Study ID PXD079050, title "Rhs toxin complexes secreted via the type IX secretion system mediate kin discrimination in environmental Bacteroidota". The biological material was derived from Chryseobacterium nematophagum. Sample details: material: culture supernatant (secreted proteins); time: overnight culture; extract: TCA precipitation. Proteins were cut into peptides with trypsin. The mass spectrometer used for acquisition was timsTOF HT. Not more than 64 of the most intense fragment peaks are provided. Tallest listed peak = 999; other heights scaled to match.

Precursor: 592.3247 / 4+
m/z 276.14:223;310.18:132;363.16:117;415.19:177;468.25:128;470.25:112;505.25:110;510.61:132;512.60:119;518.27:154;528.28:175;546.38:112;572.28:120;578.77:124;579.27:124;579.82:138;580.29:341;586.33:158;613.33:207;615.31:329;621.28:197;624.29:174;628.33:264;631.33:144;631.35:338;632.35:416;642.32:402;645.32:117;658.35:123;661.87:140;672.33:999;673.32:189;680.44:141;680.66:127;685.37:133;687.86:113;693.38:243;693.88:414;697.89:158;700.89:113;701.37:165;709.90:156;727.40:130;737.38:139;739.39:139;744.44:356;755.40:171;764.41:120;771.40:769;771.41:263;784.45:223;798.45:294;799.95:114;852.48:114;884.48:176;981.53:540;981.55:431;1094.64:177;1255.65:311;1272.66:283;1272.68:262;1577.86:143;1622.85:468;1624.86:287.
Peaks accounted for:
- 310.18: y2
- 468.25: y4
- 615.31: y5
- 672.33: y6
- 771.40: y7
- 884.48: y8
- 981.53: y9
- 1094.64: y10
- 1622.85: y15
- 981.55: y18²⁺
- 276.14: b2
- 518.27: b4
- 631.35: b5
- 744.44: b6
- 1272.66: b11
- 693.38: b12²⁺
- 798.45: b14²⁺
- 613.33: b5-H2O
- 680.44: b6-CH4SO
- 727.40: b6-NH3
- 1255.65: b11-NH3
- 628.33: b11-NH3²⁺
- 1577.86: b14-H2O
- 415.19: internal DGNK
Candidates:
1) M[Oxidation]KELILNDGNKIPLVGFGTYK | secure, 99%
Modifications: oxidation on M1 | Elemental formula: C108H176N26O31S | Precursor mass error: -0.8 ppm | Intensity explained: 51% | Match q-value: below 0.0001 | Order not shown by the fragments: M1-K2, N7-K11, G18-T19, Y20-K21